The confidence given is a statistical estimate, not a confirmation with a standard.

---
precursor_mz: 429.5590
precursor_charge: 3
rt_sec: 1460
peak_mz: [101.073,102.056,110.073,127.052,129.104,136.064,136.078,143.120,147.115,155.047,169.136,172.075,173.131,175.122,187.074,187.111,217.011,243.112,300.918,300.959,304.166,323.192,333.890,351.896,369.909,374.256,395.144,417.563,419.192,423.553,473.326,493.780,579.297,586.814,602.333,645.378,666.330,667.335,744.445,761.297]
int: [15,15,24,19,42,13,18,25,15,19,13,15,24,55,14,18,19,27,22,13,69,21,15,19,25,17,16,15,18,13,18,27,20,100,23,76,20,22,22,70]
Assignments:
mz,ion
101.073,imm Q
102.056,imm E
155.047,b2-NH3
172.075,b2
175.122,y1
323.192,y6^2
374.256,y3
423.553,prec-H2O^3
473.326,y4
493.780,y9^2
586.814,y11^2
645.378,y6
744.445,y7
Leading candidate: NGENQVGDVAKR
Assignment confidence: confident, 99%
Modified residues: none
Formula: C51H87N19O20
Monoisotopic mass: 1285.6375 Da
Mass error: +13.7 ppm
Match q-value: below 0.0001

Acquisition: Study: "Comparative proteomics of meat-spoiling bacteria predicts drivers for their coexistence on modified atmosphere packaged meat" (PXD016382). Conditions of this sample: material: bacterial cells; medium: meat simulation medium; time: exponential growth phase. Digestion of the proteins employed trypsin. Acquisition details: instrument Q Exactive HF-X, fragmentation HCD.